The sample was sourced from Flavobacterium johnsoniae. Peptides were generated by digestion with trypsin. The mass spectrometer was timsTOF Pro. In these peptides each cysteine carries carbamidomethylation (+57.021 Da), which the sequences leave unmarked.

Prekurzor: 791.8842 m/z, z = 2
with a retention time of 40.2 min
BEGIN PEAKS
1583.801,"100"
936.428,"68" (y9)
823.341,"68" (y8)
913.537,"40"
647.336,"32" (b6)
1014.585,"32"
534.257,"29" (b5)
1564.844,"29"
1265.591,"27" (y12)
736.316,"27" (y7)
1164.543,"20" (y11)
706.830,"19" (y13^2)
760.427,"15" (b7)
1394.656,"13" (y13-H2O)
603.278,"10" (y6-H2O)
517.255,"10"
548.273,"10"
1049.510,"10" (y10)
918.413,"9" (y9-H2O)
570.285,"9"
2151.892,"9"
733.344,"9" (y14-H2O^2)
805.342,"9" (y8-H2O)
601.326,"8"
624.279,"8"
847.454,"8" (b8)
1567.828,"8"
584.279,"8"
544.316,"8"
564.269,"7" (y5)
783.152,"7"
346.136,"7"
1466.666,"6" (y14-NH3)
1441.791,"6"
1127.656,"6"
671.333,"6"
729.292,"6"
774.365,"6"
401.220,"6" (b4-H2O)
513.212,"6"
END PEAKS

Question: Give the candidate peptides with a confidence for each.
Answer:
  VAFTDILSDGSSENK	secure, 99%

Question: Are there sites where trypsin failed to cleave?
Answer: No missed cleavages.